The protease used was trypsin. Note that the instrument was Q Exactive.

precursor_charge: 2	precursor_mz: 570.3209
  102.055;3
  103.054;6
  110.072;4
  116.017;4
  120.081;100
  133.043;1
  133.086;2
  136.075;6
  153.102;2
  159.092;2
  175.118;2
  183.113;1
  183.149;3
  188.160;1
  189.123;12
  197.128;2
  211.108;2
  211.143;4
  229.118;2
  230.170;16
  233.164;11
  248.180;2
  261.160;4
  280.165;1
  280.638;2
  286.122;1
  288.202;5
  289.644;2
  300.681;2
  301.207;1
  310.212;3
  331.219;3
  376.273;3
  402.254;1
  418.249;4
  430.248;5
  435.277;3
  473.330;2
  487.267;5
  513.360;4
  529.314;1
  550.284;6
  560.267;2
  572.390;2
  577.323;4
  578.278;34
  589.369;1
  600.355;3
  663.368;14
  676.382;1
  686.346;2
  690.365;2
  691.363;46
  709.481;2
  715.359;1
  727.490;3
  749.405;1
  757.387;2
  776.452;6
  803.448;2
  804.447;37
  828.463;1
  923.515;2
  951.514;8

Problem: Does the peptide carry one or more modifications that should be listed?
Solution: Yes. To report: a TMT 6/10/11-plex tag on the N-terminus and carbamidomethylation on C3.

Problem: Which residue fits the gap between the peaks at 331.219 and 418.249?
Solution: The spacing comes out at 87.030. That corresponds to serine (S), residue mass 87.032.

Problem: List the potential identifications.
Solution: [TMT6plex]-TSC[Carbamidomethyl]LLFLG [98%]

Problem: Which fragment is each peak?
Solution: 189.123 [y2]; 331.219 [b1]; 418.249 [b2]; 578.278 [b3]; 691.363 [b4]; 804.447 [b5]; 951.514 [b6]; 560.267 [b3-H2O]; 550.284 [a3]; 663.368 [a4]; 776.452 [a5]; 923.515 [a6]; 233.164 [internal LF-CO]; 261.160 [internal LF]; 120.081 [immonium F]; 133.043 [immonium C(cam)]; 230.170 [whole tag]

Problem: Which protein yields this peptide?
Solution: Serpin family D member 1 (SERPIND1, F6R4P6), residues 551 to 558.

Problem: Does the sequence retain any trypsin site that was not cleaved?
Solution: Count: 0.

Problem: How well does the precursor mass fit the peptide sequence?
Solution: Error +1.2 ppm vs. calculated m/z 570.3202.